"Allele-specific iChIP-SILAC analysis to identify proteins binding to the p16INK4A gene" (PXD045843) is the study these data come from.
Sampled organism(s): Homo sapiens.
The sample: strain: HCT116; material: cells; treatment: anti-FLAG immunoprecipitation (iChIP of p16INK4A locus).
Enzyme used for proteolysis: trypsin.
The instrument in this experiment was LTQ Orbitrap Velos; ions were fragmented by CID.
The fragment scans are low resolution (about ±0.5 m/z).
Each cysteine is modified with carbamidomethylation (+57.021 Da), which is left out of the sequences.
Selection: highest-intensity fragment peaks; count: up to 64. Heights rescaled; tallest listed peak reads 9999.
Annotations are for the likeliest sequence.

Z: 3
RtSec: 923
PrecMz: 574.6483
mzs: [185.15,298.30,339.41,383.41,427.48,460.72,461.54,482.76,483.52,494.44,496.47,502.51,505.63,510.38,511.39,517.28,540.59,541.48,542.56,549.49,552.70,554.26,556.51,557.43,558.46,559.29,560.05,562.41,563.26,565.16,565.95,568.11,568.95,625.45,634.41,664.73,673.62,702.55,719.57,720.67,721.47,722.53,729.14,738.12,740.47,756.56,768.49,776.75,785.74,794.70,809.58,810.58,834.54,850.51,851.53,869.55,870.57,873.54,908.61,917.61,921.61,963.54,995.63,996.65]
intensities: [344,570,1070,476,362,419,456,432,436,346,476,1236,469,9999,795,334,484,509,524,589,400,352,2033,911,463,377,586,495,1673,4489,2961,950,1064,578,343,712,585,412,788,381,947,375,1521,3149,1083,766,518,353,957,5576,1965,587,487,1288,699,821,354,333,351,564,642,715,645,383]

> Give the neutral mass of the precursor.
The neutral mass is 1720.923 Da, from (m/z − 1.00728) × 3.

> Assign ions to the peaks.
| m/z | ion |
|---|---|
| 383.41 | y3 |
| 496.47 | y4 |
| 502.51 | y8^2 |
| 549.49 | b9^2 |
| 560.05 | y9^2 |
| 568.95 | p-H2O^3 |
| 625.45 | y5 |
| 673.62 | y11^2 |
| 719.57 | b6 |
| 720.67 | b6 isotope |
| 729.14 | y12-H2O^2 |
| 738.12 | y12^2 |
| 740.47 | y6 |
| 785.74 | b13^2 or y13-H2O^2 |
| 794.70 | y13^2 |
| 869.55 | y7 |
| 870.57 | y7 isotope |

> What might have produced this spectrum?
K(+6.02)IEQVDK(+6.02)EDEITEK(+6.02)
How sure: 0.99

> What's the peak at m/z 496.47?
What appears at m/z 496.47 is y4, namely the last 4 residues (ITEK), charge 1+.

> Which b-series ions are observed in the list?
b6 and b9.